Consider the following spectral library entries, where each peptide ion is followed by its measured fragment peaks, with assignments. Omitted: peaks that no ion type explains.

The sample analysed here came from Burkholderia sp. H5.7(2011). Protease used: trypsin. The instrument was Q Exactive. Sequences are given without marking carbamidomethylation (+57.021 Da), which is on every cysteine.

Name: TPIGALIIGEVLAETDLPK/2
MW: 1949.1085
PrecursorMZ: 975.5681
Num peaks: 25
147.113 8 y1
183.150 12 internal-PI-28
199.108 13 b2
211.143 8 internal-PI
242.150 11 internal-IGA
244.165 42 y2
339.203 15 internal-PIGA
355.233 13 internal-IGAL
369.213 15 b4
440.251 41 b5
452.288 16 internal-PIGAL
525.336 37 a6
535.323 39 b6-18
553.339 67 b6
565.370 10 internal-PIGALI
573.324 12 y5
648.403 16 b7-18
666.422 50 b7
761.486 11 b8-18
773.406 26 y7
1114.599 11 y10
1171.618 100 y11
1284.704 95 y12
1397.789 56 y13
1510.865 16 y14
Conf.: almost certain, 99%